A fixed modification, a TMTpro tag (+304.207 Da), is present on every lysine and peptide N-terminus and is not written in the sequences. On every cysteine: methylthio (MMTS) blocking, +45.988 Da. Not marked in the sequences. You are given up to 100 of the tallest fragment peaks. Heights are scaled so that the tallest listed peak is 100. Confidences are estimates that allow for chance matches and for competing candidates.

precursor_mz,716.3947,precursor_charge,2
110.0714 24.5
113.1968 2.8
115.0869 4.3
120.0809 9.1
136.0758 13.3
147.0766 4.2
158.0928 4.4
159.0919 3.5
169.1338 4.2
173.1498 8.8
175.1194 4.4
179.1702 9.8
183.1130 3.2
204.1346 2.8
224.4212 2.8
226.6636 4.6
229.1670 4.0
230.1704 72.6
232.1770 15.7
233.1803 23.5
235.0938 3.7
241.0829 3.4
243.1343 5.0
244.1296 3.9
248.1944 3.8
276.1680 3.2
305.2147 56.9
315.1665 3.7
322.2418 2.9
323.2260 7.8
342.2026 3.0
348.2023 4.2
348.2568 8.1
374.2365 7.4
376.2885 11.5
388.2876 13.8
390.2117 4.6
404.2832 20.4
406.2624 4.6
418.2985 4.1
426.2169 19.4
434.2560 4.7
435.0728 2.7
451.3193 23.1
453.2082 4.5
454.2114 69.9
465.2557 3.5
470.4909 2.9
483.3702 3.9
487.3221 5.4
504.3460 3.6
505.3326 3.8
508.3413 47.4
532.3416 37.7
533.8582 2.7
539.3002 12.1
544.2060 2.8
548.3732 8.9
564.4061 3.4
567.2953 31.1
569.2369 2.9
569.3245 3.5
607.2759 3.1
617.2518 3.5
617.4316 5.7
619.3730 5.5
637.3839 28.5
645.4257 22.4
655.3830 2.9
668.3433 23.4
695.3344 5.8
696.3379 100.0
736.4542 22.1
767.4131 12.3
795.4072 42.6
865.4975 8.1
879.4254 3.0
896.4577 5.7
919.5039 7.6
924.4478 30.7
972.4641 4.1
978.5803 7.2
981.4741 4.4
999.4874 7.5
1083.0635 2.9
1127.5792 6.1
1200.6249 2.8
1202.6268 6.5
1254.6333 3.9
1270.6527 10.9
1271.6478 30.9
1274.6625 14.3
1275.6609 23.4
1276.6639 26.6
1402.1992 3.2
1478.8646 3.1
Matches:
  CLEVEGK	0.99
Chemical formula: C49[13C]14H108N10[15N]4O18S2 | Calculated monoisotopic mass: 1430.7759 Da | Intensity explained: 47% | Cleavages seen: 6 of 6 | Taxon: Homo sapiens | Neutral mass: 1430.775 Da
Peaks accounted for: [(305.2147, "cleaved tag"), (342.2026, "int. LEV"), (426.2169, "a1"), (451.3193, "y1"), (454.2114, "b1"), (508.3413, "y2"), (539.3002, "a2"), (567.2953, "b2"), (619.3730, "y3-H2O"), (637.3839, "y3"), (668.3433, "a3"), (696.3379, "b3"), (736.4542, "y4"), (767.4131, "a4"), (795.4072, "b4"), (865.4975, "y5"), (896.4577, "a5"), (924.4478, "b5"), (978.5803, "y6"), (981.4741, "b6")]

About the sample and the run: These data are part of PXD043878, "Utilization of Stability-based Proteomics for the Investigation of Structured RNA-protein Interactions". The origin of the sample is Homo sapiens. The sample: strain: LNCaP; material: nuclear lysate. Enzymatic digestion was performed using trypsin. Mass spectrometer: Orbitrap Exploris 480. Fragmentation method: HCD.